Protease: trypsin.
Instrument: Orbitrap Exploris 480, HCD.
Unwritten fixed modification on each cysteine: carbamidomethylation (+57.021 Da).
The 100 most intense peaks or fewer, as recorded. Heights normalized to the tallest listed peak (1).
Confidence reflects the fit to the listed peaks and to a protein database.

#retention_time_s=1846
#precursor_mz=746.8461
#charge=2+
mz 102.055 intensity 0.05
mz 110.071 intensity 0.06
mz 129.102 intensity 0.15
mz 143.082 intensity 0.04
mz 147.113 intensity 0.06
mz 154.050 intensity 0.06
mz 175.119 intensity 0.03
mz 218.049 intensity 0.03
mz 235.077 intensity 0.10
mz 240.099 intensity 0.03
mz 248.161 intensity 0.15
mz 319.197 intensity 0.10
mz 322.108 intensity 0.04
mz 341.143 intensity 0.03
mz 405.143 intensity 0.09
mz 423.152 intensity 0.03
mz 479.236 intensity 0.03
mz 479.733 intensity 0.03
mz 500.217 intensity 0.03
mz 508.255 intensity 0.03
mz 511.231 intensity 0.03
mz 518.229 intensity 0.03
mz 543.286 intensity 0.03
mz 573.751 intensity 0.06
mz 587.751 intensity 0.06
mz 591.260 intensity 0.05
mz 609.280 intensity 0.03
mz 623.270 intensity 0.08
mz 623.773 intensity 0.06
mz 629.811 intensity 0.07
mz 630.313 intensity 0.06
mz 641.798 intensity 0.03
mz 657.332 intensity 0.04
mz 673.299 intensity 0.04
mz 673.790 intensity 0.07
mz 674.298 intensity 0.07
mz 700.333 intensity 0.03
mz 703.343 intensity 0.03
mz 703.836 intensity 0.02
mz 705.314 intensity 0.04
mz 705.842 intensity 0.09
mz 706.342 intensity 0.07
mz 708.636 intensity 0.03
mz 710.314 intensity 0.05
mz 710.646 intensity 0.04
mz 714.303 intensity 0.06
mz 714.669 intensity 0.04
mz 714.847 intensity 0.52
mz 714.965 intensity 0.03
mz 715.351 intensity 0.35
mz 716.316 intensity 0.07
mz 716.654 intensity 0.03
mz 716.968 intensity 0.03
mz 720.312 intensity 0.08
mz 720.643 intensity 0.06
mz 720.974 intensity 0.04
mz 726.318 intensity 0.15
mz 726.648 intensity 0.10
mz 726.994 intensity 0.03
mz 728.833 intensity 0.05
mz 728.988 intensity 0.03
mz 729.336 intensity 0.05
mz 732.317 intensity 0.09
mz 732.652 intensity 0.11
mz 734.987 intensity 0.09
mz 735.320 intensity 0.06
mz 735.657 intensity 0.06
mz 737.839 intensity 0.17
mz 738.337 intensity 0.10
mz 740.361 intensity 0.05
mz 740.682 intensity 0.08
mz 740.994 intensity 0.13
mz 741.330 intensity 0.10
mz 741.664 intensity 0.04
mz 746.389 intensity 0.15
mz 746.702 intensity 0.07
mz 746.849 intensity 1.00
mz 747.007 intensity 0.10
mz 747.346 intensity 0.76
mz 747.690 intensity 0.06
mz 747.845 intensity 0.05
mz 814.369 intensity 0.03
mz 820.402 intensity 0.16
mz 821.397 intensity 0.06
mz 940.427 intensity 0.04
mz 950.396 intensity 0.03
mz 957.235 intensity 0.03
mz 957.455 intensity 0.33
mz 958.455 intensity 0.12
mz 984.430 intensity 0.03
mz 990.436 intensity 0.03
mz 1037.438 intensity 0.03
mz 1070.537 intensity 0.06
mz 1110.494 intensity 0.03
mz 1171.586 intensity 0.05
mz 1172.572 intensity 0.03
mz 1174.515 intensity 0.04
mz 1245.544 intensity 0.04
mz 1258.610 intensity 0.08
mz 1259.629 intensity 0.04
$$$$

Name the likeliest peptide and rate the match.
SM[+15.9949]STIHYNSHATK
Est. probability: 99%

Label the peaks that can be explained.
147.113: y1 +K | 248.161: y2 +T | 319.197: y3 +A | 543.286: y5 +SH | 657.332: y6 +N | 820.402: y7 +Y | 957.455: y8 +H | 479.236: y8(2+) | 1070.537: y9 +I | 1171.586: y10 +T | 1258.610: y11 +S | 629.811: y11(2+) | 703.343: y12(2+) +M[+15.9949] | 235.077: b2 +SM[+15.9949] | 322.108: b3 +S | 423.152: b4 +T | 673.299: b6 +IH | 950.396: b8 +YN | 1037.438: b9 +S | 1174.515: b10 +H | 587.751: b10(2+) | 1245.544: b11 +A | 623.270: b11(2+) | 673.790: b12(2+) +T | 129.102: y1-H2O | 940.427: y8-NH3 | 405.143: b4-H2O | 518.229: b5-H2O | 1110.494: b10-CH4SO | 714.847: p-CH4SO(2+) | 737.839: p-H2O(2+) | 746.849: p(2+) | 110.071: immonium H | 479.733: y8(2+) iso1 | 623.773: b11(2+) iso1 | 630.313: y11(2+) iso1 | 674.298: b12(2+) iso1 | 715.351: p-CH4SO(2+) iso1 | 738.337: p-H2O(2+) iso1 | 747.346: p(2+) iso1 | 747.845: p(2+) iso2 | 958.455: y8 iso1

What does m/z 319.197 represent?
Ion y3 is the peak at m/z 319.197: the last 3 residues (ATK), charge 1+.

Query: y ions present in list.
y1, y2, y3, y5, y6, y7, y8, y9, y10, y11 and y12.